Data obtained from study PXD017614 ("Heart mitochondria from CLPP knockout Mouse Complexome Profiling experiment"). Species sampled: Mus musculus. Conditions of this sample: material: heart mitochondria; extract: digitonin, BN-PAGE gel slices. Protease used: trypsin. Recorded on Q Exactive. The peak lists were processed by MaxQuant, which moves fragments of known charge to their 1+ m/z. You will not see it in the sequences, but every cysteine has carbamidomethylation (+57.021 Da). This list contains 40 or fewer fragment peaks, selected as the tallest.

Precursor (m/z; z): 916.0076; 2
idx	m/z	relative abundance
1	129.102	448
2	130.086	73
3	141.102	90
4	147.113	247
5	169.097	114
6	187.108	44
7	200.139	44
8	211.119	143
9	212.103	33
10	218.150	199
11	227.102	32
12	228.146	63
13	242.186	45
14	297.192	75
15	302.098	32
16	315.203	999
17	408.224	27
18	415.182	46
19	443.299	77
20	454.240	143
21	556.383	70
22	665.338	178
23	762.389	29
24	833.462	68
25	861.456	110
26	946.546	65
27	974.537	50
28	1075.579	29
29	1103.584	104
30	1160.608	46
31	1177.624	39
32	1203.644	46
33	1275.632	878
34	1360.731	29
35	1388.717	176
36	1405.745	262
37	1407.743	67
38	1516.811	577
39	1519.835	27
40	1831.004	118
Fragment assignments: [(147.113, "y1 +K"), (218.150, "y2 +A"), (315.203, "y3 +P"), (443.299, "y4 +K"), (556.383, "y5 +L"), (228.146, "b2 +AR"), (454.240, "b4 +PE"), (665.338, "b6 +PN"), (762.389, "b7 +P"), (861.456, "b8 +V"), (974.537, "b9 +I"), (1103.584, "b10 +E"), (1160.608, "b11 +G"), (1275.632, "b12 +D"), (1388.717, "b13 +L"), (1516.811, "b14 +K"), (129.102, "y1-H2O"), (130.086, "y1-NH3"), (200.139, "y2-H2O"), (297.192, "y3-H2O"), (211.119, "b2-NH3"), (833.462, "a8"), (946.546, "a9"), (1831.004, "p"), (141.102, "internal PA-CO"), (169.097, "internal PA"), (212.103, "internal PN"), (227.102, "internal PE"), (242.186, "internal LK"), (302.098, "internal EGD"), (408.224, "internal PNPV"), (415.182, "internal IEGD")]
Putative peptide: ARPEPNPVIEGDLKPAK
P(correct): 99%
Other possibilities: n/a
Modifications: none
Calculated monoisotopic mass: 1829.9999 Da
Precursor mass error: +0.4 ppm
Intensity explained: 91%
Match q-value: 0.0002
Protein: NADH dehydrogenase [ubiquinone] 1 alpha subcomplex subunit 8 (Ndufa8, Q9DCJ5)
Protein positions: 146-162
Protein's organism: Mus musculus
Precursor neutral mass: 1830.001 Da